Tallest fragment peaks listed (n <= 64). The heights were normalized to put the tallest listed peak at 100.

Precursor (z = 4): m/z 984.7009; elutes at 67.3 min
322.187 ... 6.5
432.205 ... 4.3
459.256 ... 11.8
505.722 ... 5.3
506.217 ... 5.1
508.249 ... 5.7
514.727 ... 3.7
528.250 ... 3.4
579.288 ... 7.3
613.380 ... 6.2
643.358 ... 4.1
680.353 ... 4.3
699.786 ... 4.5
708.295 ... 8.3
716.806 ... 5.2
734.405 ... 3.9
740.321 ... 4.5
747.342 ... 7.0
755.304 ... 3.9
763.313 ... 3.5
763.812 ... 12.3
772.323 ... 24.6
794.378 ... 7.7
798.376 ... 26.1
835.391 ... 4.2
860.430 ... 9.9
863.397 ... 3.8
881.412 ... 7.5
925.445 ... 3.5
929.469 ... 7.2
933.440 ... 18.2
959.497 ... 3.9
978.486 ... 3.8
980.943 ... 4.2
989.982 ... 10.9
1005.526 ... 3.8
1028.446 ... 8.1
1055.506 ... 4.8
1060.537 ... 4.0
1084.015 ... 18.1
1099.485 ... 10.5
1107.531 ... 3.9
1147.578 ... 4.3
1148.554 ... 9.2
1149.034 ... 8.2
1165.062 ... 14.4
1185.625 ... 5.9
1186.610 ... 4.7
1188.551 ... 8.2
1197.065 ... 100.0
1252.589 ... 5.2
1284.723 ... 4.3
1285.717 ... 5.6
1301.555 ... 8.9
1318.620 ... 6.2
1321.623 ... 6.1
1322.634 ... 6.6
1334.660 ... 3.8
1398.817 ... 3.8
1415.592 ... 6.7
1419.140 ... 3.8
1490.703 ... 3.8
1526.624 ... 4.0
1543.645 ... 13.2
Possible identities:
1) ALHGEATNSM[Oxidation]ASDNQPEGMISESLDNLESM[Oxidation]MPNKVR | 0.45
2) ALHGEATNSM[Oxidation]ASDNQPEGMISESLDNLESMM[Oxidation]PNKVR | 0.45
Taxon: Homo sapiens
Fragment ions for the leading candidate:
322.187 ... 6.5 b3
432.205 ... 4.3 b9-H2O^2+
459.256 ... 11.8 unassigned
505.722 ... 5.3 b10-H2O^2+
506.217 ... 5.1 b10-NH3^2+
508.249 ... 5.7 b5
514.727 ... 3.7 b10^2+
528.250 ... 3.4 internal PEGMI
579.288 ... 7.3 b6
613.380 ... 6.2 y5
643.358 ... 4.1 unassigned
680.353 ... 4.3 unassigned
699.786 ... 4.5 b14-NH3^2+
708.295 ... 8.3 b14^2+
716.806 ... 5.2 unassigned
734.405 ... 3.9 unassigned
740.321 ... 4.5 unassigned
747.342 ... 7.0 unassigned
755.304 ... 3.9 unassigned
763.313 ... 3.5 b15-H2O^2+
763.812 ... 12.3 b15-NH3^2+
772.323 ... 24.6 b15^2+
794.378 ... 7.7 b8
798.376 ... 26.1 y21^3+
835.391 ... 4.2 unassigned
860.430 ... 9.9 unassigned
863.397 ... 3.8 b9-H2O
881.412 ... 7.5 b9
925.445 ... 3.5 unassigned
929.469 ... 7.2 unassigned
933.440 ... 18.2 y16^2+
959.497 ... 3.9 unassigned
978.486 ... 3.8 y8
980.943 ... 4.2 unassigned
989.982 ... 10.9 y17^2+
1005.526 ... 3.8 unassigned
1028.446 ... 8.1 b10
1055.506 ... 4.8 y18^2+
1060.537 ... 4.0 unassigned
1084.015 ... 18.1 y19^2+
1099.485 ... 10.5 b11
1107.531 ... 3.9 y9
1147.578 ... 4.3 unassigned
1148.554 ... 9.2 unassigned
1149.034 ... 8.2 unassigned
1165.062 ... 14.4 y21-CH4SO^2+
1185.625 ... 5.9 unassigned
1186.610 ... 4.7 unassigned
1188.551 ... 8.2 y21-NH3^2+
1197.065 ... 100.0 y21^2+
1252.589 ... 5.2 y22-NH3^2+
1284.723 ... 4.3 unassigned
1285.717 ... 5.6 unassigned
1301.555 ... 8.9 b13
1318.620 ... 6.2 unassigned
1321.623 ... 6.1 unassigned
1322.634 ... 6.6 unassigned
1334.660 ... 3.8 y11
1398.817 ... 3.8 unassigned
1415.592 ... 6.7 b14
1419.140 ... 3.8 y25^2+
1490.703 ... 3.8 unassigned
1526.624 ... 4.0 b15-NH3
1543.645 ... 13.2 b15

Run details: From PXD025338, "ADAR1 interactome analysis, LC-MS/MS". Species: Homo sapiens. The study examines how the E3 ubiquitin ligase SMURF2 regulates the RNA editing enzyme ADAR1p110 and its protein-protein interactions. Tagged ADAR1p110 or MYC-tagged proteins were immunoprecipitated from transduced HEK-293T cells and the co-purified proteins were identified by LC-MS/MS. Recorded for this sample: strain: HEK-293T; material: cells. Protein cleavage by trypsin. The measurements used Q Exactive as the mass spectrometer and HCD for fragmentation.